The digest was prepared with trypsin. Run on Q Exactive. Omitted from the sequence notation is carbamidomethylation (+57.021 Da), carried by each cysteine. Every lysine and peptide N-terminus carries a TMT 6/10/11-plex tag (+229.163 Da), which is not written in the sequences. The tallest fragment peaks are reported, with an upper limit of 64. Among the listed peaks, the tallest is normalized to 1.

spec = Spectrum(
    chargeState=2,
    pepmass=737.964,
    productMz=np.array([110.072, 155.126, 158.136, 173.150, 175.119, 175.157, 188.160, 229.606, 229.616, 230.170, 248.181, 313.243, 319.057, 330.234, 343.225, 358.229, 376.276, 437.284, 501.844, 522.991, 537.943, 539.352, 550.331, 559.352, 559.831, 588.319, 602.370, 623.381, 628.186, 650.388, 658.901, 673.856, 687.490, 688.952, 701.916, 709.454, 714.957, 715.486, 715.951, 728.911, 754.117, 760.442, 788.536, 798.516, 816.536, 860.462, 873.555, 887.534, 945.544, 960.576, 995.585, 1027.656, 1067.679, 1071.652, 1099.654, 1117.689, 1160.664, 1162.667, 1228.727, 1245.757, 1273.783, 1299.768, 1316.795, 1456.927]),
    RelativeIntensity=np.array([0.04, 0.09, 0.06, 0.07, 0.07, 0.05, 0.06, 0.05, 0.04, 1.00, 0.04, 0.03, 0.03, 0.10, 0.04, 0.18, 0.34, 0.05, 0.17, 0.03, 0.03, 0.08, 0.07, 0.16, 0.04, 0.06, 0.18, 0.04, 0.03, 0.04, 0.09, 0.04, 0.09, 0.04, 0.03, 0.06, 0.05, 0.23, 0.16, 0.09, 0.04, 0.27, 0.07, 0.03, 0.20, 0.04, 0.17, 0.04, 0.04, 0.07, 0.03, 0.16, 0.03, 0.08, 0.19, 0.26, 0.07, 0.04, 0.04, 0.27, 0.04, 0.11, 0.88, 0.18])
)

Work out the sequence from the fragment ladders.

Precursor m/z 737.964 at 2+ works out to 1473.913 Da neutral mass.

Reading the y ions from the C-terminus, with water plus a proton (19.018) as the start:
y1 376.276: +357.258 = K(+229.16)
y3 602.370: +226.094 = a gap, perhaps E + P
y5 760.442: +158.072 = a gap, perhaps A + S, or G + T
y6 1117.689: +357.247 = K(+229.16)
Gap between the last y ion and the whole peptide (MH+): 357.23 = Q with the terminal +229.16

b series (read from the N-terminus; start 1.007, a proton):
b1 358.229: +357.222 = Q with the terminal +229.16
b2 715.486: +357.257 = K(+229.16)
b3 816.536: +101.050 = T
b4 873.555: +57.019 = G
b6 1099.654: +226.099 = a gap, perhaps E + P
From: last b ion; to: whole peptide (MH+ - H2O); difference: 357.26 = K(+229.16)

The steps fix QKTG[226.099 Da]K, where a mass stands for residues that they leave open.

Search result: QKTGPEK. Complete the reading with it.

PE accounts for the 226.099 gap (calc. 226.095).
The whole peptide comes to 1473.912 Da, against 1473.913 measured.

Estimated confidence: 85%
Identified fragments: whole tag (230.170), a1 (330.234), b1 (358.229), y1 (376.276), b4++ (437.284), b6++ (550.331), y6++ (559.352), y3 (602.370), a2 (687.490), b2 (715.486), y5 (760.442), a3 (788.536), b3-H2O (798.516), b3 (816.536), b4 (873.555), a6 (1071.652), b6 (1099.654), y6 (1117.689)